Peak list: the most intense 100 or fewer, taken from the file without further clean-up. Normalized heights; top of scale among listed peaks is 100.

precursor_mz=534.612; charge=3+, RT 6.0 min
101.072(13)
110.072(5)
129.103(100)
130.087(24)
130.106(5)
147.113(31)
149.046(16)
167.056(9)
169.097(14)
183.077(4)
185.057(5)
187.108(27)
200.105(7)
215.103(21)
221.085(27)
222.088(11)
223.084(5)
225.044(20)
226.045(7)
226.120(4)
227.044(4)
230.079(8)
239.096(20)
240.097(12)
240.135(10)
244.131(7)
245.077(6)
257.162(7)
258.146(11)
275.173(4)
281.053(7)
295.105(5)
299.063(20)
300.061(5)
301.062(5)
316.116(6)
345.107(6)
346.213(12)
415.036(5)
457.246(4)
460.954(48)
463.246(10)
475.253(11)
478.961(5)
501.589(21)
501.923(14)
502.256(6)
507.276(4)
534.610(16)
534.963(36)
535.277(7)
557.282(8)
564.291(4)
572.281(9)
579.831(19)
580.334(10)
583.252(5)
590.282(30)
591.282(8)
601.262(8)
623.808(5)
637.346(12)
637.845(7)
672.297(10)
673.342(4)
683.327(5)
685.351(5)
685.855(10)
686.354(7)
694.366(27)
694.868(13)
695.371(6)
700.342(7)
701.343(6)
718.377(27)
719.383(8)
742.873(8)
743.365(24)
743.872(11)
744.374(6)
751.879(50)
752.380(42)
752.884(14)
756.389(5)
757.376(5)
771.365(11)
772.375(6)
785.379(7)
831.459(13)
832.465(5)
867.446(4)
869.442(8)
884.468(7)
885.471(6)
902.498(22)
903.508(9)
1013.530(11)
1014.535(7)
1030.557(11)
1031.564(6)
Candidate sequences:
1. VDNDKQALKDEAQK (high, 99%)
Modified residues: none
Molecular formula: C66H112N20O26
Matched intensity: 65%
Bonds covered: 13 of 13
Protein match: Mitochondrial outer membrane protein OM45 (OM45, P16547)
Residues whose order the peaks leave open: none
Interpreted peaks:
Imm-Q 101.072
y(1)-H2O 129.103
y(1)-NH3 130.087
y(1)-H2O+i 130.106
y(1) 147.113
a(2) 187.108
int. QA 200.105
b(2) 215.103
int. DN 230.079
int. DK 244.131
int. DE 245.077
y(2)-H2O 257.162
y(2)-NH3 258.146
y(2) 275.173
int. DEA 316.116
int. DND 345.107
y(3) 346.213
y(4)-H2O 457.246
y(12)^3 463.246
y(4) 475.253
y(13)^3 501.589
y(13)^3+i 501.923
y(13)^3+2i 502.256
precursor^3 534.610
b(10)^2 564.291
y(10)^2 579.831
y(10)^2+i 580.334
y(5) 590.282
y(5)+i 591.282
y(11)^2 637.346
y(11)^2+i 637.845
y(12)-NH3^2 685.855
y(12)-NH3^2+i 686.354
y(12)^2 694.366
y(12)^2+i 694.868
y(12)^2+2i 695.371
y(6) 718.377
y(6)+i 719.383
y(13)-H2O^2 742.873
y(13)-NH3^2 743.365
y(13)-NH3^2+i 743.872
y(13)-NH3^2+2i 744.374
y(13)^2 751.879
y(13)^2+i 752.380
y(13)^2+2i 752.884
b(7) 771.365
b(7)+i 772.375
y(7) 831.459
y(7)+i 832.465
y(8) 902.498
y(8)+i 903.508
y(9)-NH3 1013.530
y(9)-NH3+i 1014.535
y(9) 1030.557
y(9)+i 1031.564

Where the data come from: Biological source: Saccharomyces cerevisiae. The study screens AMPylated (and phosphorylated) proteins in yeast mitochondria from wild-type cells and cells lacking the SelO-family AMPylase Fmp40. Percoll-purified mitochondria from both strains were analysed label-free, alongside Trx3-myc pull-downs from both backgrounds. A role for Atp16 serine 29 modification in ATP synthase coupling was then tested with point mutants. Recorded for this sample: material: mitochondria; genotype: fmp40 deletion; method: Orbitrap Exploris 480, DDA positive mode. Protein digestion was performed with trypsin. The spectra were recorded with HCD fragmentation.